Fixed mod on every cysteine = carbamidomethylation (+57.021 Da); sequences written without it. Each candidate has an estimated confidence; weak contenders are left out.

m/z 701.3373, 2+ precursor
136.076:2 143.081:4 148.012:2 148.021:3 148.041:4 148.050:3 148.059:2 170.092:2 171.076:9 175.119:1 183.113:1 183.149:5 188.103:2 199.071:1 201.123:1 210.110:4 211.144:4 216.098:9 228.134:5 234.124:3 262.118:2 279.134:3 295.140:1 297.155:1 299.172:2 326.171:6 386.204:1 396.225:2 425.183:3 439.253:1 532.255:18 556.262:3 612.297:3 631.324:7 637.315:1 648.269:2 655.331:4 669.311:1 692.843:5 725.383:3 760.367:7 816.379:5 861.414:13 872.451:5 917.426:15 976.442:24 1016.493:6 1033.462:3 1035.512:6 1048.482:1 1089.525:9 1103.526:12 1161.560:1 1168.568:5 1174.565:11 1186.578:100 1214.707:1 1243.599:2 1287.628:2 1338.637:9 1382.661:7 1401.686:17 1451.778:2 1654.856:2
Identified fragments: none made
Candidates: not identified

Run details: Derived from Homo sapiens. Jurkat-PD-1-OST cells mixed with SILAC heavy (Lys8/Arg10) Raji cells plus SEE, lysed in n-dodecyl-β-maltoside, Strep-Tactin affinity purification, trypsin digestion; Orbitrap Fusion Lumos HCD data-dependent acquisition. The sample: strain: Jurkat T cells with heavy-labelled Raji B cells; material: PD-1-OST affinity-purified complexes from cell lysate; extract: Strep-Tactin affinity purification. Digestion enzyme: trypsin. Spectrometer: Orbitrap Fusion Lumos. Fragments with a clear isotope pattern were recalculated as singly charged ions.